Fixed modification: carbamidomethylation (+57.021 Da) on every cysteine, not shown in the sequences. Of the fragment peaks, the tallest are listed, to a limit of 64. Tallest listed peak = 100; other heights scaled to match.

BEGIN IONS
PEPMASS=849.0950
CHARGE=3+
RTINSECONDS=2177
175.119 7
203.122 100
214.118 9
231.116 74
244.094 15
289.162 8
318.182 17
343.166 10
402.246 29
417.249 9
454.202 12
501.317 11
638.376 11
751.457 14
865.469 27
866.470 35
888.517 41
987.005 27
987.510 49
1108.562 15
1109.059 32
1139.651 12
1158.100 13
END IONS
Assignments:
| m/z | ion |
|---|---|
| 175.119 | y1+ +R |
| 289.162 | y3+ +GG |
| 402.246 | y4+ +L |
| 501.317 | y5+ +V |
| 638.376 | y6+ +H |
| 751.457 | y7+ +L |
| 888.517 | y8+ +H |
| 865.469 | y16++ |
| 987.005 | y19++ +GAD |
| 1108.562 | y21++ +NE |
| 1158.100 | y22++ +V |
| 231.116 | b2+ +MV |
| 203.122 | a2+ |
| 214.118 | internal VN |
| 244.094 | internal NE |
| 987.510 | y19++ isotope |
| 1109.059 | y21++ isotope |
First choice: MVVNEGADGGQSVYHIHLHVLGGR, 90%
Mass error: -0.9 ppm; Intensity explained: 84%; Backbone bonds with an ion: 11 of 23; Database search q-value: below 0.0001; Source protein: Adenosine 5'-monophosphoramidase HINT1 (Hint1, P70349); Position in protein: 96-119; Organism: Mus musculus; Observed mass: 2544.263 Da

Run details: Origin (species): Mus musculus. Sample conditions: strain: GAN-KP gastric cancer cells; material: extracellular vesicles from conditioned medium. Peptides were generated by digestion with trypsin. Run on Q Exactive.